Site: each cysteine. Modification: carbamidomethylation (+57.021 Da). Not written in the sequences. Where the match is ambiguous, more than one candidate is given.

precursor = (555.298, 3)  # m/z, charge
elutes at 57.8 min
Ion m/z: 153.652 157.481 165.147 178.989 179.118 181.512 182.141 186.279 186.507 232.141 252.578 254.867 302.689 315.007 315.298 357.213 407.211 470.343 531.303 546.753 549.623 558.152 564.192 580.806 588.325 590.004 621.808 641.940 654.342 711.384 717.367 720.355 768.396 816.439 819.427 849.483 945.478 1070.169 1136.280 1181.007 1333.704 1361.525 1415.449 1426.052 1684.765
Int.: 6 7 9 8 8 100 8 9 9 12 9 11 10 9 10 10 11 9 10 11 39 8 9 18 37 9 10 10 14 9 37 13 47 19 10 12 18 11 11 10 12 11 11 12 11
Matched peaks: y2 (232.141), b3 (357.213), y4 (531.303), prec-NH3^3 (549.623), y10^2 (580.806), y5 (588.325), y11^2 (654.342), y6 (717.367), y13^2 (768.396), y7 (816.439), y8 (945.478)
Candidate: KDLFSKEVEGWLGR
Match probability: 99%
Modifications: none
Elemental formula: C76H118N20O22
Intensity explained: 38%
Bond coverage: 9 of 13
From protein: Flagellar associated protein (CHLRE_16g654150v5, A0A2K3CT22)
Residues: 11-24

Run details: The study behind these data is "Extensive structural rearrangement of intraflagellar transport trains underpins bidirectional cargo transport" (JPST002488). Sample organism: Chlamydomonas reinhardtii. Recorded for this sample: strain: CC-4422 (dhc1b-3, mt+); genotype: dhc1b-3 temperature-sensitive dynein-2 heavy chain mutant; material: cilia; treatment: 34 °C for 10 hours, in situ DSSO cross-linking; medium: Tris-acetate-phosphate (TAP); extract: DSSO cross-linked peptides, size exclusion chromatography fraction; fraction: SEC B12. Cleaved with trypsin. Analysis was carried out on Orbitrap Eclipse.